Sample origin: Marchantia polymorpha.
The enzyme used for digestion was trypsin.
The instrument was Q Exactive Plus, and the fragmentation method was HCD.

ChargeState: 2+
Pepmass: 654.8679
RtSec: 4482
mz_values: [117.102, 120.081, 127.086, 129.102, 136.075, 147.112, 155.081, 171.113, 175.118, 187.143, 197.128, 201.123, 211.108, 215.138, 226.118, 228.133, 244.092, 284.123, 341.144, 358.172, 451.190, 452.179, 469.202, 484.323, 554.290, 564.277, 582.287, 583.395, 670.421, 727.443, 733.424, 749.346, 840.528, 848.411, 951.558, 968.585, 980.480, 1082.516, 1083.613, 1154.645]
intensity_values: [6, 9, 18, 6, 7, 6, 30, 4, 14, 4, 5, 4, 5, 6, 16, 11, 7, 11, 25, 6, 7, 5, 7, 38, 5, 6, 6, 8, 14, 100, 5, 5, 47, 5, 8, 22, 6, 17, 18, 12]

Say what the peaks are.
127.086 a2, 155.081 b2, 171.113 int(LG), 175.118 y1, 197.128 int(VP), 226.118 b3, 244.092 int(DQ), 284.123 int(PAD), 341.144 b4, 451.190 b5-H2O, 452.179 b5-NH3, 469.202 b5, 484.323 y4, 554.290 a6, 564.277 b6-H2O, 582.287 b6, 583.395 y5, 670.421 y6, 727.443 y7, 840.528 y8, 951.558 y9-NH3, 968.585 y9, 1083.613 y10, 1154.645 y11

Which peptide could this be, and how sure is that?
GPADQLGSVPLVR [99%]

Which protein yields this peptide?
Vacuolar protein-sorting-associated protein 36 (AXG93_1860s1380, A0A176VEF5), residues 176 to 188.

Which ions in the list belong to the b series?
b2, b3, b4, b5 and b6.